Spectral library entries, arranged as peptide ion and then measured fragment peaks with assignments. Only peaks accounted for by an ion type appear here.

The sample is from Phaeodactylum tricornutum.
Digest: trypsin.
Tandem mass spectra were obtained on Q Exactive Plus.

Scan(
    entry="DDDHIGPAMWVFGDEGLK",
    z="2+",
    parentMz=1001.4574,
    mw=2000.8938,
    MZ=[223.154,226.119,251.149,253.093,317.217,320.122,366.173,446.258,455.150,465.130,483.144,561.280,568.232,596.227,618.306,653.250,765.375,821.341,828.911,864.448,886.417,886.920,952.383,992.458,992.946,1050.524,1138.455,1181.567,1237.532,1349.648,1406.672,1519.756,1556.654],
    I=[3,6,3,4,11,6,3,16,32,3,84,4,18,36,16,24,23,6,3,11,3,6,6,7,8,17,8,8,11,30,100,18,7],
    label=["internal-HI-CO","internal-GPA","internal-HI","internal-DH","y3+","internal-FGD","internal-DHI","y4+","a4+","b4-H2O+","b4+","y5+","a5+","b5+","y6+","b6+","y7+","b8+","y15++","y8+","y16++","y16++ isotope","b9+","precursor-H2O++","precursor-NH3++","y9+","b10+","y10+","b11+","y12+","y13+","y14+","b14+"]
)
Certainty: firm

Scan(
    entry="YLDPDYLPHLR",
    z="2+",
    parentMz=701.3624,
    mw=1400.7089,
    MZ=[110.071,136.075,158.092,175.118,185.091,201.123,213.086,229.117,235.119,249.159,251.101,277.154,279.096,288.202,328.113,348.202,376.149,392.180,399.733,408.234,425.260,461.237,489.233,491.176,505.287,505.773,522.313,563.286,576.262,604.259,635.396,723.343,767.321,781.435,798.459,896.458,913.485,993.512,1010.538,1108.541,1125.564,1238.642],
    I=[2,100,1,11,9,2,20,2,6,68,1,20,2,5,11,2,19,13,1,1,3,5,4,5,9,15,67,2,1,4,16,2,1,1,36,2,16,4,73,2,16,2],
    label=["imm. H","imm. Y","y1-NH3+","y1+","internal-DP-CO","internal-LD-CO","internal-DP","internal-LD","internal-PH","a2+","internal-DY-CO","b2+","internal-DY","y2+","internal-DPD","internal-LPH","internal-PDY","b3+","y6++","y3-NH3+","y3+","a4+","b4+","internal-DPDY","y4-NH3+","y8++","y4+","y9++","a5+","b5+","y5+","internal-PDYLPH","b6+","y6-NH3+","y6+","y7-NH3+","y7+","y8-NH3+","y8+","y9-NH3+","y9+","y10+"]
)
Certainty: firm

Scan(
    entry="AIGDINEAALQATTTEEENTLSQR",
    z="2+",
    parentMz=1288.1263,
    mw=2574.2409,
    MZ=[185.127,201.123,228.133,242.149,244.091,286.139,297.118,303.177,315.129,357.175,386.165,390.208,428.212,442.264,470.259,503.292,567.280,584.303,604.338,696.320,713.342,718.383,756.391,766.376,767.354,784.383,837.407,838.392,847.424,855.414,958.461,968.506,976.464,1079.532,1096.559,1105.510,1206.559,1307.602,1390.638,1408.647,1461.687,1462.665,1479.685,1590.721,1607.744,1702.802,1703.795,1720.830,1791.865,1862.893,1973.919,2088.973,2105.985],
    I=[10,3,8,4,11,9,3,8,18,35,15,29,10,10,9,14,4,8,10,13,17,18,4,8,14,18,3,12,21,30,4,9,27,3,8,18,34,49,3,80,13,9,100,36,85,4,4,79,66,42,3,7,18],
    label=["b2+","internal-LS","internal-IN","b3+","internal-NE","internal-IGD","internal-NEA-H2O","y2+","internal-NEA","b4+","internal-NEAA","y3+","internal-INEA","a5+","b5+","y4+","b6-NH3+","b6+","y5+","b7-NH3+","b7+","y6+","a8+","b8-H2O+","b8-NH3+","b8+","b9-H2O+","b9-NH3+","y7+","b9+","y8-H2O+","b10+","y8+","b11-NH3+","b11+","y9+","y10+","y11+","y12-H2O+","y12+","y13-H2O+","y13-NH3+","y13+","y14-NH3+","y14+","y15-H2O+","y15-NH3+","y15+","y16+","y17+","y18-H2O+","y19-NH3+","y19+"]
)
Certainty: firm

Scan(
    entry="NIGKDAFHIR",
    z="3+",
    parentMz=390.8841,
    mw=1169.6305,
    MZ=[84.081,86.097,87.056,88.040,110.071,112.087,120.081,158.091,175.118,186.123,200.138,211.106,213.134,223.154,228.133,244.129,251.149,285.132,286.668,288.201,301.150,322.185,372.185,379.697,408.234,425.261,435.232,443.746,463.250,471.195,472.257,572.329,626.337,643.365,741.370,758.391],
    I=[43,100,9,26,29,3,29,4,32,13,48,2,9,2,4,2,3,2,2,15,6,3,3,4,3,18,2,4,2,2,17,13,2,25,3,34],
    label=["imm. K-NH3","imm. L/I","a1+","imm. D","imm. H","imm. R-NH3","imm. F","y1-NH3+","y1+","internal-GK","a2+","b2-NH3+","y3++","internal-HI-CO","b2+","internal-KD","internal-HI","internal-FH","y4++","y2+","internal-GKD","y5++","internal-GKDA","y6++","y3-NH3+","y3+","y7-NH3++","y7++","y8-H2O++","internal-DAFH","y8++","y4+","y5-NH3+","y5+","y6-NH3+","y6+"]
)
Certainty: firm

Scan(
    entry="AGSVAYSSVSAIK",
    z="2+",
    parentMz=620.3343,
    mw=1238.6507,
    MZ=[86.097,101.071,129.066,129.102,130.086,136.076,143.118,147.113,159.113,169.097,171.112,187.107,188.102,198.087,207.112,216.097,226.118,235.106,240.134,244.129,258.145,260.196,287.171,297.155,315.165,331.232,345.177,358.210,368.193,386.204,418.265,517.337,604.365,691.397,854.460,925.496,1024.568],
    I=[100,8,13,32,14,19,17,31,21,5,12,11,4,27,6,35,9,6,11,5,7,11,16,22,10,9,4,6,14,4,23,4,11,36,48,55,4],
    label=["imm. L/I","a2+","b2+","y1-H2O+","y1-NH3+","imm. Y","internal-VA-CO","y1+","internal-SV-CO","internal-SV-H2O","internal-VA","internal-SV","a3+","b3-H2O+","internal-AY-CO","b3+","internal-GSV-H2O","internal-AY","internal-SVA-H2O","internal-GSV","internal-SVA","y2+","a4+","b4-H2O+","b4+","y3+","internal-SVSA","a5+","b5-H2O+","b5+","y4+","y5+","y6+","y7+","y8+","y9+","y10+"]
)
Certainty: firm